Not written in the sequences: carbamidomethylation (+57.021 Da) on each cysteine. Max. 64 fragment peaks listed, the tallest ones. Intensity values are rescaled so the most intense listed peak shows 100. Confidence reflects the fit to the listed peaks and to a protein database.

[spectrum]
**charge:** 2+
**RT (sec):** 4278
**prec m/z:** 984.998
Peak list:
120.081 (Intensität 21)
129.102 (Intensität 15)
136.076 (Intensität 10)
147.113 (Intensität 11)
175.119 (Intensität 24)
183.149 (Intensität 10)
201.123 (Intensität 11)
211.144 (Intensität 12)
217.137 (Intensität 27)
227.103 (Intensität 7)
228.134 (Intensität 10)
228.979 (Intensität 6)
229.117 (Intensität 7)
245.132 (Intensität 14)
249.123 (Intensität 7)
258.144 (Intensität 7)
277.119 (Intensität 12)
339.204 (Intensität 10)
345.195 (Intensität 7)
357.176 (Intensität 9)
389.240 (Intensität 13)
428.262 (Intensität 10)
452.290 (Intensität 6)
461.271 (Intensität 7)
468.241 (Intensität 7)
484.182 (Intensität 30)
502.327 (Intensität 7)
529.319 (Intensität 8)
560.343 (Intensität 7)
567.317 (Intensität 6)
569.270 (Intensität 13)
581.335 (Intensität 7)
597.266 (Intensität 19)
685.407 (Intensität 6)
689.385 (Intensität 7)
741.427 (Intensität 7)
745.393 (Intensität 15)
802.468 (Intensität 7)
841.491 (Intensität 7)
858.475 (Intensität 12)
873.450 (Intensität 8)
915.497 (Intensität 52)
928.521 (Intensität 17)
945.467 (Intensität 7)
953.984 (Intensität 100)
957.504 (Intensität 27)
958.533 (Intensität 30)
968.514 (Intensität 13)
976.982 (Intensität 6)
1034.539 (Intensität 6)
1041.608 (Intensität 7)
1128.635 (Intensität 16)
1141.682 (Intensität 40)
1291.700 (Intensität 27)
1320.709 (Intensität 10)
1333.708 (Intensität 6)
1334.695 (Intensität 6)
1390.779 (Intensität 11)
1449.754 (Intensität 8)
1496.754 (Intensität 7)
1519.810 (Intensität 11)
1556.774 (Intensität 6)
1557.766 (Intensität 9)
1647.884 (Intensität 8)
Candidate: MIFEESTDTLLEVNSLK
Estimated confidence: 90%
Mods: none | Elemental formula: C86H141N19O31S | Monoisotopic mass: 1967.9762 Da | Intensity explained: 13% | Bond coverage: 6 of 16 | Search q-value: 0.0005 | Precursor neutral mass: 1967.981 Da | Residues the ladder does not order: M1-I2, F3-L10, N14-L16
Fragment matches: 147.113 (y1); 461.271 (y4); 560.343 (y5); 689.385 (y6); 802.468 (y7); 245.132 (b2); 129.102 (y1-H2O); 217.137 (a2); 120.081 (imm F)

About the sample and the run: Conditions of this sample: organism: Metallosphaera javensis; material: whole cells; treatment: none (host monoculture). Protein cleavage by trypsin. Run on Orbitrap Exploris 480, fragmented with HCD.